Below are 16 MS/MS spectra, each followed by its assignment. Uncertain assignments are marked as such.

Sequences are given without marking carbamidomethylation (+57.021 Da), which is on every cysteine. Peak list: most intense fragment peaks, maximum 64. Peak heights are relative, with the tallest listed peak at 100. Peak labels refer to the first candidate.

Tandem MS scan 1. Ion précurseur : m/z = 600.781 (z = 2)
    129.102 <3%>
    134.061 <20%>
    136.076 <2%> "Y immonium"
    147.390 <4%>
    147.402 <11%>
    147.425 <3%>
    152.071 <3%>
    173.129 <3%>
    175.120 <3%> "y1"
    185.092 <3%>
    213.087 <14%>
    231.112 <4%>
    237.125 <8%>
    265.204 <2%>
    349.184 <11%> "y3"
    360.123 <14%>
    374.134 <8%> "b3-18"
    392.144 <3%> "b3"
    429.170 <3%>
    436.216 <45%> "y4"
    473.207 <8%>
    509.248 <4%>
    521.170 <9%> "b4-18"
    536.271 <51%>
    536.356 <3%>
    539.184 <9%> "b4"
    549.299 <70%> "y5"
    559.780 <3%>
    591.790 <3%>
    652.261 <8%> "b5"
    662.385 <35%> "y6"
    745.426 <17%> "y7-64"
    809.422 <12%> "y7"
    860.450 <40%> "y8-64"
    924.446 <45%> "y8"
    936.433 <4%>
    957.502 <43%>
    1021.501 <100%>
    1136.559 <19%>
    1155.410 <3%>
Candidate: YP[Oxidation]DM[Oxidation]ILSSSR
Match confidence: 0.40
Also possible: -

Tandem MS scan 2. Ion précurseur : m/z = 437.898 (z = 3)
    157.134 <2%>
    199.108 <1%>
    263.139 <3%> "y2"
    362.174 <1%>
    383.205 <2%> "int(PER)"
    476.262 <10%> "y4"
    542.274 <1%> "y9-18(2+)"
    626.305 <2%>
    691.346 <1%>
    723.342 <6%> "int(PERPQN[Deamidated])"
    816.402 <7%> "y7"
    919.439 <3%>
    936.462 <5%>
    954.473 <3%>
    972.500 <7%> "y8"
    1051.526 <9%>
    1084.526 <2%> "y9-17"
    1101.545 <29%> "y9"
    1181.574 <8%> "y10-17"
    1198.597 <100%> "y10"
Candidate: LPERPQN[Deamidated]GRPF
Match confidence: 0.95
Also possible: -
Calculated monoisotopic mass: 1310.6731 Da | Taxon: Trichoplusia ni

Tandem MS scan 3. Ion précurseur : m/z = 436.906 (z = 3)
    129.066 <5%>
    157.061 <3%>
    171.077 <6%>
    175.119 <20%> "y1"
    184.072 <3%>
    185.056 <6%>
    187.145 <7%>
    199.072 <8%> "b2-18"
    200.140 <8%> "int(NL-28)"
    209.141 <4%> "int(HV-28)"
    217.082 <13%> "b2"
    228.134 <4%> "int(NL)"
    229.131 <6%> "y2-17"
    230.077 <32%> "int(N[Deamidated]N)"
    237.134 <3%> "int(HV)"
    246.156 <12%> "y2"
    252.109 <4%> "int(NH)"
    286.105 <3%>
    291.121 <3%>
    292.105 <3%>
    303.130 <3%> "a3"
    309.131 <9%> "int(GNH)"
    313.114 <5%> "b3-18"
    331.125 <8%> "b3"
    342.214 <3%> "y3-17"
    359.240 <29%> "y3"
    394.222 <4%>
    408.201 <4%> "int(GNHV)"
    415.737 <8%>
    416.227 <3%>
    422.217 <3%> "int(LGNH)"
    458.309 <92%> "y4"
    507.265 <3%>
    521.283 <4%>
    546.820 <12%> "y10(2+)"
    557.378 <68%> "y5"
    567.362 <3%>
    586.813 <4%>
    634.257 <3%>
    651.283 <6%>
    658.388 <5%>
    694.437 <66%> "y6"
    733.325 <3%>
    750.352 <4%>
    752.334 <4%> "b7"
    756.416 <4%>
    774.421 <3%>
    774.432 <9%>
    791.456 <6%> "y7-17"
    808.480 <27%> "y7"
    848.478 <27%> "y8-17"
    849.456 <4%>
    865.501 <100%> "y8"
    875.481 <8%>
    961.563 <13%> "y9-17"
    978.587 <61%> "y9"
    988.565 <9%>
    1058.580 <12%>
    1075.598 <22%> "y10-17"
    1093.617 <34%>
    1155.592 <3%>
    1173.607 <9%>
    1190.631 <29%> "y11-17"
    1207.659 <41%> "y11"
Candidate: TN[Deamidated]NLGNHVVIAR
Match confidence: 0.98
Also possible: -
Calculated monoisotopic mass: 1307.6946 Da

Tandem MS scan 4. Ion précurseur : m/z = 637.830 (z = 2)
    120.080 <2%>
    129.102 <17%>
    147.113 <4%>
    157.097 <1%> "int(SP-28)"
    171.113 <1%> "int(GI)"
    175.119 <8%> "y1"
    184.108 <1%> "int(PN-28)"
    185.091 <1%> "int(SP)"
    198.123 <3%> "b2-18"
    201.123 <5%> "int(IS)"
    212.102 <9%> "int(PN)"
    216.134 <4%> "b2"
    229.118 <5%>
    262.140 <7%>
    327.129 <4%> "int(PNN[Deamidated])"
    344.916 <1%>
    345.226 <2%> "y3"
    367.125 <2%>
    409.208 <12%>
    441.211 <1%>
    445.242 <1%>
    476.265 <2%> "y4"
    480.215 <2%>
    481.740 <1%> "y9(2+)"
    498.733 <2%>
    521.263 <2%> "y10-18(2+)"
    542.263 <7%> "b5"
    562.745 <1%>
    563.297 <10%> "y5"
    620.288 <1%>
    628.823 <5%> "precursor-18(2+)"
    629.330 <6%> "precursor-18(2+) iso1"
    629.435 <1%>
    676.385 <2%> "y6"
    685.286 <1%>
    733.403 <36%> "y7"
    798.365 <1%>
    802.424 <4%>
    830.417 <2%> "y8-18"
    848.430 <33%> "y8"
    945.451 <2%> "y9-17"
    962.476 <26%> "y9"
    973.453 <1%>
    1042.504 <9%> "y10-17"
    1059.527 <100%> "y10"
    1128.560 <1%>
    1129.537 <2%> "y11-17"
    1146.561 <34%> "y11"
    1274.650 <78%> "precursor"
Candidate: KSPNN[Deamidated]GISMAVR
Match confidence: 0.99
Also possible: -
Calculated monoisotopic mass: 1273.6449 Da | Taxon: Trichoplusia ni

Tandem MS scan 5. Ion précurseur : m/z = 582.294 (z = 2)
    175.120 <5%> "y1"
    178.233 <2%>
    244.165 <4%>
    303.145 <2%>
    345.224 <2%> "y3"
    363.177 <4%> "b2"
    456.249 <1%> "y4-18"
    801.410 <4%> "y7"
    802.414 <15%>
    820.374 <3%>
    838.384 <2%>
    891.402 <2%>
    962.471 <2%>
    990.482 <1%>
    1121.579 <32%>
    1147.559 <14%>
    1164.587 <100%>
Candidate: [Carbamyl]-YRPETEAVR
Match confidence: 0.35
Also possible: -

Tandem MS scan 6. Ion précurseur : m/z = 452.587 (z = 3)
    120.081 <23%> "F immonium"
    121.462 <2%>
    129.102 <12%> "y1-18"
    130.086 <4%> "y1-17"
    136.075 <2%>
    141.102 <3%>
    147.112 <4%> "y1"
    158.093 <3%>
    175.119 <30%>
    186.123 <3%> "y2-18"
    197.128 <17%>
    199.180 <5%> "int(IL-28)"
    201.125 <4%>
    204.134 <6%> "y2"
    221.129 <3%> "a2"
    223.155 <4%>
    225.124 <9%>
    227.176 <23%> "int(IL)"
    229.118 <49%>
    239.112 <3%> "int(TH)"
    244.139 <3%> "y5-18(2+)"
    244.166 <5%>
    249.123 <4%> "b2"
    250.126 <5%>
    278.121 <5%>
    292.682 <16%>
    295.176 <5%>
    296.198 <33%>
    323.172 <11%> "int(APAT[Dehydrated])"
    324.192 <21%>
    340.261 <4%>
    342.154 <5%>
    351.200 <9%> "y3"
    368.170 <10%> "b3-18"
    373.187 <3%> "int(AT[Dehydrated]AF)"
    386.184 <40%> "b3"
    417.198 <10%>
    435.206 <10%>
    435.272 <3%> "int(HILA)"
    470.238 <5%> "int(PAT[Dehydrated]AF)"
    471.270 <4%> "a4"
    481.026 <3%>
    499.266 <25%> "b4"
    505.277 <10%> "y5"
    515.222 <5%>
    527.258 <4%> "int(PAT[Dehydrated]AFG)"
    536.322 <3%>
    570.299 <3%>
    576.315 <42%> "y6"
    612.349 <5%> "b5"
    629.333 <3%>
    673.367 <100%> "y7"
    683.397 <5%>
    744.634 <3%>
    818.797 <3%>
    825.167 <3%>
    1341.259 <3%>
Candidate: FTHILAPAT[Dehydrated]AFGK
Match confidence: 0.85
Also possible: -
Calculated monoisotopic mass: 1354.7398 Da

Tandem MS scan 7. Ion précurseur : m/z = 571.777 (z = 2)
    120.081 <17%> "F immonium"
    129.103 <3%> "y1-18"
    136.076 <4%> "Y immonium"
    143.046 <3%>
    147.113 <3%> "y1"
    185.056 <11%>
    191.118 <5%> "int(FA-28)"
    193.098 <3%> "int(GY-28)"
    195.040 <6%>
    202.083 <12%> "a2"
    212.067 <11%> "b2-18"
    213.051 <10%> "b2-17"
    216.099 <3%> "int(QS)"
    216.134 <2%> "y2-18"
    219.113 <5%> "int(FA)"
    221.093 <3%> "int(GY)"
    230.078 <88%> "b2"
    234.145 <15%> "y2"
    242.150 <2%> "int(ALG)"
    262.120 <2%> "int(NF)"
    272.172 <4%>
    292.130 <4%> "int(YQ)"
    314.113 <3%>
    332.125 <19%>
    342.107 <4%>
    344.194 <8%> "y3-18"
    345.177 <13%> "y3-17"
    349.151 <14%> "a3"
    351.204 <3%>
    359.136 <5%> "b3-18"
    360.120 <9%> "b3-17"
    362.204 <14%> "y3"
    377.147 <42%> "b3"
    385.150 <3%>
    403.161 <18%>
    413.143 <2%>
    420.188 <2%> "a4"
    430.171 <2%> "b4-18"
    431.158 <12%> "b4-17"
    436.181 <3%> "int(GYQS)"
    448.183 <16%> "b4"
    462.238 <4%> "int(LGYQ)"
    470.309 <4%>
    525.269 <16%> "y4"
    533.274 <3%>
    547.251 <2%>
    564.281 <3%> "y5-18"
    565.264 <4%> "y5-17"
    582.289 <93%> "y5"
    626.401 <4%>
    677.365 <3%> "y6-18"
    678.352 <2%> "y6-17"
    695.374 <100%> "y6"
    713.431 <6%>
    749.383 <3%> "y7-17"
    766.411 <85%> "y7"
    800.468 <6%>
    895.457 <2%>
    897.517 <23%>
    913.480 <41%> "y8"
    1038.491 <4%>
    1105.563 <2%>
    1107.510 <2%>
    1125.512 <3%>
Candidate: N[Deamidated]NFALGYQSK
Match confidence: 0.75
Also possible: NN[Deamidated]FALGYQSK (0.25)
Same sequence; the site is what is uncertain.

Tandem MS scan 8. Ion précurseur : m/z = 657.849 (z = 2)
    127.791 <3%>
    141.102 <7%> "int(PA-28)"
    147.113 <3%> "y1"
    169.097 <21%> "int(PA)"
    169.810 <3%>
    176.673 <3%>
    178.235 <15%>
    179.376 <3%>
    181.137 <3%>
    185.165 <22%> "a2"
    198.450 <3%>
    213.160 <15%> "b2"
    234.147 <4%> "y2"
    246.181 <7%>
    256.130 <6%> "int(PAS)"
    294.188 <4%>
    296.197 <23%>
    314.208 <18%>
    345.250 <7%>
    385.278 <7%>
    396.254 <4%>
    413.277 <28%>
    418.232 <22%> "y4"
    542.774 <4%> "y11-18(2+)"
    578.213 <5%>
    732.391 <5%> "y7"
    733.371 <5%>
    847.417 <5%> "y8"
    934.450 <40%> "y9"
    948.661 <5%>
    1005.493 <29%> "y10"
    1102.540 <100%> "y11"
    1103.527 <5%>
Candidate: VLPASN[Deamidated]NSLPSSK
Match confidence: 0.65
Also possible: VLPASNN[Deamidated]SLPSSK (0.30)
Same sequence; the site is what is uncertain.
Taxon: Trichoplusia ni

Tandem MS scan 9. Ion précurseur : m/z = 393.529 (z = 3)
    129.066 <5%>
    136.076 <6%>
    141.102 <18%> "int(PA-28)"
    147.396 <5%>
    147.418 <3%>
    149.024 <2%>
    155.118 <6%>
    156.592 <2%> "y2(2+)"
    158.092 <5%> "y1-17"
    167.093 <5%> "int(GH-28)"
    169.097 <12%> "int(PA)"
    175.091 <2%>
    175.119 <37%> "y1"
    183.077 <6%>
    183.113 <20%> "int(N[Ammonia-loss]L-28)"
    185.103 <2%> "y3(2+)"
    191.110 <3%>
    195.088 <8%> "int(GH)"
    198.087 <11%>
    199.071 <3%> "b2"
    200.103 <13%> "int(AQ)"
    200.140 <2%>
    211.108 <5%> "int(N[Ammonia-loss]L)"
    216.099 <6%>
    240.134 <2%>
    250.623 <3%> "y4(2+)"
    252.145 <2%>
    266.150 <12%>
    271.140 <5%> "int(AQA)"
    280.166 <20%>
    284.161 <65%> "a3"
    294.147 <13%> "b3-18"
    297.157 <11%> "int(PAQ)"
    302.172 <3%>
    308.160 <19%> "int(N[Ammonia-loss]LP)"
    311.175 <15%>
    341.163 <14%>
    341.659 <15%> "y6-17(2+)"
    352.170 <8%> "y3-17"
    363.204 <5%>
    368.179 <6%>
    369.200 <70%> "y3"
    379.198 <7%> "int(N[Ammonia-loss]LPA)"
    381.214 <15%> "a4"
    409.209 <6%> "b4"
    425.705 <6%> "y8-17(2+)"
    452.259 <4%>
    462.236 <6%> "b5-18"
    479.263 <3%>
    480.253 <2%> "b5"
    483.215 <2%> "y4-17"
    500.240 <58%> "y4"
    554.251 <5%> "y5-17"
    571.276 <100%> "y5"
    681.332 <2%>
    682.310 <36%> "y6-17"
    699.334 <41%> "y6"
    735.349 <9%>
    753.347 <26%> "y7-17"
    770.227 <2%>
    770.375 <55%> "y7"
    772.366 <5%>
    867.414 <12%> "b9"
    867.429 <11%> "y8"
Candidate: TN[Ammonia-loss]LPAQAMGHR
Match confidence: 0.20
Also possible: TNLPAQ[Ammonia-loss]AMGHR (0.15)
Same sequence; the site is what is uncertain.

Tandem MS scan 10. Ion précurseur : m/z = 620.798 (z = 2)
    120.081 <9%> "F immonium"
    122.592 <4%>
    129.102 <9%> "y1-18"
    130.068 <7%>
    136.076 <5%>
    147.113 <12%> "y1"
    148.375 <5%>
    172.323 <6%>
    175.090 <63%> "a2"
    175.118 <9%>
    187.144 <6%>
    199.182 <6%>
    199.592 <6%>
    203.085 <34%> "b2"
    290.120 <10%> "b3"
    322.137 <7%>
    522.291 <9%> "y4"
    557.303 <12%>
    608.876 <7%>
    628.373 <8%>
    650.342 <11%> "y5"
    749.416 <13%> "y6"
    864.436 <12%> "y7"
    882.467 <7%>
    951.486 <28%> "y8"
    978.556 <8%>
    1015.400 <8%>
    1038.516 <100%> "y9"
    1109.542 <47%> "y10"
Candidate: MASSDVQN[Deamidated]FIK
Match confidence: 0.90
Also possible: -
Calculated monoisotopic mass: 1239.5805 Da | Taxon: Trichoplusia ni

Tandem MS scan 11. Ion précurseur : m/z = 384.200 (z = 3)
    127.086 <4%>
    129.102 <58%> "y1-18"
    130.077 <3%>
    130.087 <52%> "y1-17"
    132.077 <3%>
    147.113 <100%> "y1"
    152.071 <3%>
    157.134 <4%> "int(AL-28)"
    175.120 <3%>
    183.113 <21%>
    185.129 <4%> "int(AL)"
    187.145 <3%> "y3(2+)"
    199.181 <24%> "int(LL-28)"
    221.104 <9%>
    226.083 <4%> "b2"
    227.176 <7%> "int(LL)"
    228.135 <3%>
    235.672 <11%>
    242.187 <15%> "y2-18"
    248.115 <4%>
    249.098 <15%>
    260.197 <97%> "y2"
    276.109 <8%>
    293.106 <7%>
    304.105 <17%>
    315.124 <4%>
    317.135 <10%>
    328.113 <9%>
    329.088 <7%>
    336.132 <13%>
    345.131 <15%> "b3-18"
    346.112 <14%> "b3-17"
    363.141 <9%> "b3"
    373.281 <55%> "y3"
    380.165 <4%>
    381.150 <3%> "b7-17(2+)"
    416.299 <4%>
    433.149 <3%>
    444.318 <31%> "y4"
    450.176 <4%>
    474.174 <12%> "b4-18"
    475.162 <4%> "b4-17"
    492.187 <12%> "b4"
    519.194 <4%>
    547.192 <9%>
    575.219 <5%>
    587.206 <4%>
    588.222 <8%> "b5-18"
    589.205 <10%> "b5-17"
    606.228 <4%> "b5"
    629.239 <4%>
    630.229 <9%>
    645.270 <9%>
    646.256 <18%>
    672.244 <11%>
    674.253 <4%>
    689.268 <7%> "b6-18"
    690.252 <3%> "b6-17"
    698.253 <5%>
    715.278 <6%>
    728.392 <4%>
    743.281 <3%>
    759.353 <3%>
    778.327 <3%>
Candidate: N[Ammonia-loss]QHENTALLK
Match confidence: 0.50
Also possible: NQ[Ammonia-loss]HENTALLK (0.20)
Same sequence; the site is what is uncertain.

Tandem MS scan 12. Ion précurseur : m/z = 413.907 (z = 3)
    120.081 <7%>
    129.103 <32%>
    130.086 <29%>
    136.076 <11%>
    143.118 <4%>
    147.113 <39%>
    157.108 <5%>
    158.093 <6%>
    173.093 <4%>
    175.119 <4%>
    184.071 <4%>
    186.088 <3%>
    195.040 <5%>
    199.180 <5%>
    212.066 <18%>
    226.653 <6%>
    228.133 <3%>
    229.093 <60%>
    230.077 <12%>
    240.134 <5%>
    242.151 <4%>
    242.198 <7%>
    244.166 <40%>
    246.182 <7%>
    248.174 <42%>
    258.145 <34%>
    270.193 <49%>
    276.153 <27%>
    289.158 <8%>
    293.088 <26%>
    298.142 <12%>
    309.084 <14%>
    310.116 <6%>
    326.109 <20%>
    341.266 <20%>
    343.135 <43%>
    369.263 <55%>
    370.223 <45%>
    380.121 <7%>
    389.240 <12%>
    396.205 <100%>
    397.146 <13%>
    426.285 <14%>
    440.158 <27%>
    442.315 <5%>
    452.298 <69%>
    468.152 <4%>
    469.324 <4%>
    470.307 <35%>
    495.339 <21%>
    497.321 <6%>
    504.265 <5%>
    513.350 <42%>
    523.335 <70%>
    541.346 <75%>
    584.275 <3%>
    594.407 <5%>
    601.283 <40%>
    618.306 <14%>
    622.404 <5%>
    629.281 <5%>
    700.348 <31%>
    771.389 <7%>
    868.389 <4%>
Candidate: not identified

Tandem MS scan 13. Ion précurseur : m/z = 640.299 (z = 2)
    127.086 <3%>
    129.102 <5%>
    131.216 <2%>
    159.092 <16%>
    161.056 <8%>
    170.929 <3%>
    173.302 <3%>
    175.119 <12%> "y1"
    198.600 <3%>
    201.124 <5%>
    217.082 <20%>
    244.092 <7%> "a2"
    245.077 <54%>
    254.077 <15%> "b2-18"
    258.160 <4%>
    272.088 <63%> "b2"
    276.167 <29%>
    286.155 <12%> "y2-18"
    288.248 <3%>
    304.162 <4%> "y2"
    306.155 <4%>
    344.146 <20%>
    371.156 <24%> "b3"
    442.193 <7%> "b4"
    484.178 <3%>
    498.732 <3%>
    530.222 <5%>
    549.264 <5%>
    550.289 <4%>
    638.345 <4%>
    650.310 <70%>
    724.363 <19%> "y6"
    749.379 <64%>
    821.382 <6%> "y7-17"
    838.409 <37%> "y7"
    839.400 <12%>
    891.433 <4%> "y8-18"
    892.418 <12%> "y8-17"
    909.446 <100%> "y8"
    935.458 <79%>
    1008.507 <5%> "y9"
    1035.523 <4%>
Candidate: [Formyl]-DQVANSSFVER
Match confidence: 0.85
Also possible: -
Calculated monoisotopic mass: 1278.5840 Da

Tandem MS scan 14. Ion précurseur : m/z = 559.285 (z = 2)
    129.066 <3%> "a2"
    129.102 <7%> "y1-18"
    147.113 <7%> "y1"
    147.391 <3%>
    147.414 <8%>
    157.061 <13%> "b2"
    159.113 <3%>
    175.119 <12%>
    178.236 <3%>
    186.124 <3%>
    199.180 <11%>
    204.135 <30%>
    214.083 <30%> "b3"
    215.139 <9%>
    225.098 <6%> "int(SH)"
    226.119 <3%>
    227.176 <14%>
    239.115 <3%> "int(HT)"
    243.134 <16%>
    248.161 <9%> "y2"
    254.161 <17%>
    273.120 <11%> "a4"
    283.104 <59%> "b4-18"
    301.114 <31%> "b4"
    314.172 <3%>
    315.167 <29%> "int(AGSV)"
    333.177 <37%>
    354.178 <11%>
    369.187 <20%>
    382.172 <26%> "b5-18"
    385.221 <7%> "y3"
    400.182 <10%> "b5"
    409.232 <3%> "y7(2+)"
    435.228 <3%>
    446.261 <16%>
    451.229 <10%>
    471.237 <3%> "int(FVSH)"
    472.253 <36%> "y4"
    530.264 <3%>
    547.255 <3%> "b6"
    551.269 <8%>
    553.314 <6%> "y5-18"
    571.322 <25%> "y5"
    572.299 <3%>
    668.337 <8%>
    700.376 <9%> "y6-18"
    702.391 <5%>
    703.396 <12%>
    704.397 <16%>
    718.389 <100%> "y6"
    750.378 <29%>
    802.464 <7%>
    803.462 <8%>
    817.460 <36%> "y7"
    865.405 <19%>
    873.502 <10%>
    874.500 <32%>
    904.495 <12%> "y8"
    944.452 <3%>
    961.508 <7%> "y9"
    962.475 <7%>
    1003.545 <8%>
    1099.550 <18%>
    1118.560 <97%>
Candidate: [Formyl]-GAGSVFVSHTK
Match confidence: 0.90
Also possible: -
Calculated monoisotopic mass: 1116.5564 Da | Taxon: Spodoptera frugiperda

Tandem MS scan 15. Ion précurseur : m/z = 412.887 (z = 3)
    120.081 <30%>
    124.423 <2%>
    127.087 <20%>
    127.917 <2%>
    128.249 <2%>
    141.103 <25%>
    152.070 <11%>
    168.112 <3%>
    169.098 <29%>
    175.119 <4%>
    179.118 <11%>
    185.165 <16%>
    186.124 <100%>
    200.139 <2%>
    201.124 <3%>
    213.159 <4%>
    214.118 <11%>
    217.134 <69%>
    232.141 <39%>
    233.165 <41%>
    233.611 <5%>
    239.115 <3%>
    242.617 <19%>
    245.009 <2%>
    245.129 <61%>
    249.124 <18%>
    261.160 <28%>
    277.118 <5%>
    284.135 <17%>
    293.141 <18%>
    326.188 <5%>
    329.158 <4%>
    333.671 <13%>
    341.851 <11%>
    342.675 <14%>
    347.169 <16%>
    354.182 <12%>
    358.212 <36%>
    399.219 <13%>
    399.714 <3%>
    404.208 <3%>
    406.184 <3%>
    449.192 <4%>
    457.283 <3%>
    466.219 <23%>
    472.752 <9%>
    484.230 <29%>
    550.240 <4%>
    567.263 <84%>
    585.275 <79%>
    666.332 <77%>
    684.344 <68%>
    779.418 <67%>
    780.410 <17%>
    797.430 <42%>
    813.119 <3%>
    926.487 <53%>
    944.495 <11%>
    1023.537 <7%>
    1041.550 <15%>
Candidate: no confident match

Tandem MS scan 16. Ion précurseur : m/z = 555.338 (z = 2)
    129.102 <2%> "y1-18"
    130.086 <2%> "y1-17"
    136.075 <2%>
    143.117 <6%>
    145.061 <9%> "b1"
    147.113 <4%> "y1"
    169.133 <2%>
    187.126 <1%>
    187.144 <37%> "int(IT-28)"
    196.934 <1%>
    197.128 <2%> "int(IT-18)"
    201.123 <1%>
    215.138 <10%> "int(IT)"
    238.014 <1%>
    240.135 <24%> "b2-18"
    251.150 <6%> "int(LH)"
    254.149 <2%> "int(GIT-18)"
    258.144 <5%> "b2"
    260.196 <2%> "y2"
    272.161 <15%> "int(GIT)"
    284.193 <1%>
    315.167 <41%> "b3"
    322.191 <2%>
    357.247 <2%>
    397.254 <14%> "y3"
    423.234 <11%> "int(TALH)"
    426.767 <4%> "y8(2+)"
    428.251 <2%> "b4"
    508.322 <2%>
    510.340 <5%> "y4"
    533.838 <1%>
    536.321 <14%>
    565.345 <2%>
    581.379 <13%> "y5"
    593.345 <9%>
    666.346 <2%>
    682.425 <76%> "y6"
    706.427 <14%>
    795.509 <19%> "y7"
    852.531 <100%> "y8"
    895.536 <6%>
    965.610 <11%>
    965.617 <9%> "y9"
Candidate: [Carbamyl]-TLGITALHIK
Match confidence: 0.90
Also possible: -
Calculated monoisotopic mass: 1108.6604 Da

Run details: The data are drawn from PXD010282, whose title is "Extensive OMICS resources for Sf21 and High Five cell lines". The study's record names Spodoptera frugiperda and Trichoplusia ni. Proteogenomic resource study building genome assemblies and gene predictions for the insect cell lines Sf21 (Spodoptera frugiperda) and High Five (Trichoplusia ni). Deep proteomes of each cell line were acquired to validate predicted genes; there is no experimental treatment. Cleaved with trypsin. These are deconvoluted peaks, so an ion of higher charge, the precursor included, can appear at its 1+ m/z.